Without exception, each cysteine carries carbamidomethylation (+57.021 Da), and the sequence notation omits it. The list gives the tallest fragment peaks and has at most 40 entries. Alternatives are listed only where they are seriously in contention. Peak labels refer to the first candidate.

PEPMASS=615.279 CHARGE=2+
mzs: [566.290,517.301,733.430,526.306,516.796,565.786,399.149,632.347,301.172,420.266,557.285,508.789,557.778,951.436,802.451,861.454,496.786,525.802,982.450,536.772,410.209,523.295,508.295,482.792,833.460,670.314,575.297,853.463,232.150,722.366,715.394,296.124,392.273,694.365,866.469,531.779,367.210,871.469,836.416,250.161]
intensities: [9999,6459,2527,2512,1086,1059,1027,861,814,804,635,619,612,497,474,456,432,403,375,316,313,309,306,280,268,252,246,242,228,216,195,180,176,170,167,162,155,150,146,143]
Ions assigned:
mz,ion
410.209,y3 +NDR[Label:13C(6)]
523.295,y4 +L
733.430,y6 +PL
531.779,y8++ +R[Label:13C(6)]S[Phospho]
802.451,y7-H3PO4
482.792,y8-H3PO4++
232.150,b2-H3PO4
399.149,b3-H3PO4
722.366,b6-H3PO4
836.416,b7-H3PO4
951.436,b8-H3PO4
566.290,p-H3PO4++
Top candidate: S[Phospho]R[Label:13C(6)]S[Phospho]PLLNDR[Label:13C(6)] (very strong)
Modifications: phosphorylation on S1, a heavy SILAC label on R2, phosphorylation on S3 and a heavy SILAC label on R9
Monoisotopic mass: 1228.5405 Da
Bond coverage: 4 of 8
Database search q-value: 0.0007
Protein: Serine/threonine-protein kinase PRP4 homolog (PRP4K, Q13523)
Protein positions: 366-374
Protein's organism: Homo sapiens
Order not fixed by the main ion series: R2-S3, P4-L5, N7-R9

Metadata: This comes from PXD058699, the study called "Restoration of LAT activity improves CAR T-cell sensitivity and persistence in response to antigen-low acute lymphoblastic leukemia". The biological source of the sample is Homo sapiens. Conditions of this sample: strain: Jurkat (CD22BBz CAR clone) co-incubated with NALM6; material: cells; time: 15 min co-incubation; extract: phosphopeptides (TiO2 and Fe-NTA enrichment); fraction: high pH fraction 5. Proteolytic enzyme: trypsin. MS2 spectra: HCD, acquired on Q Exactive HF-X.